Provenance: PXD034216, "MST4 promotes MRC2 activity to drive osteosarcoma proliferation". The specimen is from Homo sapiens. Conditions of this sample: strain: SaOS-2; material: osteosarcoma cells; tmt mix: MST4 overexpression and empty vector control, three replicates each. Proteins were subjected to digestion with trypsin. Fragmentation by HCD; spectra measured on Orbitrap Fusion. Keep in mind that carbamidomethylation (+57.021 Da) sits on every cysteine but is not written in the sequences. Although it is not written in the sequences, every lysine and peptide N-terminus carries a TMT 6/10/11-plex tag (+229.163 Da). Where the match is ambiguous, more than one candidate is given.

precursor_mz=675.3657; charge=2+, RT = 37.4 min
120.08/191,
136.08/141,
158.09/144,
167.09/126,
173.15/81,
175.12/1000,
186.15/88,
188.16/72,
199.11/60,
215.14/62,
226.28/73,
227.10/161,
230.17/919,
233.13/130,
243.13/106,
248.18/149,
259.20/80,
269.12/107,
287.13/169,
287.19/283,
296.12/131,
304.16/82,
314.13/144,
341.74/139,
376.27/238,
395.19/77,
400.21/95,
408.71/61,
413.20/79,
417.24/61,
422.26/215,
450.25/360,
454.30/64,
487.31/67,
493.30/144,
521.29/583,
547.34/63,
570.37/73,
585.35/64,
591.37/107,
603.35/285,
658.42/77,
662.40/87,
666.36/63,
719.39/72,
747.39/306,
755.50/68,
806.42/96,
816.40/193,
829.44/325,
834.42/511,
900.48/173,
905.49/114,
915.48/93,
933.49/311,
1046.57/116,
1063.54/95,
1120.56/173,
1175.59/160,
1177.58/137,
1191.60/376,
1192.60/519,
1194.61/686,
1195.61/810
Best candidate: GYAPESVLER (0.99)
PTMs: only the fixed ones
Formula: C57[13C]4H97N14[15N]O19
Monoisotopic mass: 1348.7190 Da
Precursor error: -1.6 ppm
Backbone bonds with an ion: 8 of 9
Source protein: Pseudouridylate synthase 1 homolog (PUS1, Q9Y606)
Location: 307-316
Protein's organism: Homo sapiens
Fragment annotation: 136.08 -> imm Y; 158.09 -> y1-NH3; 175.12 -> y1; 199.11 -> int PE-CO; 215.14 -> int LE-CO; 227.10 -> int PE; 230.17 -> whole tag; 243.13 -> int LE; 259.20 -> a1; 287.13 -> y2-NH3; 287.19 -> b1; 296.12 -> int PES-H2O; 304.16 -> y2; 314.13 -> int PES; 413.20 -> int PESV; 417.24 -> y3; 422.26 -> a2; 450.25 -> b2; 493.30 -> a3; 521.29 -> b3; 603.35 -> y5; 666.36 -> parent-H2O++; 719.39 -> a5; 747.39 -> b5; 806.42 -> a6; 816.40 -> b6-H2O; 829.44 -> y7; 834.42 -> b6; 900.48 -> y8; 905.49 -> a7; 915.48 -> b7-H2O; 933.49 -> b7; 1046.57 -> b8; 1063.54 -> y9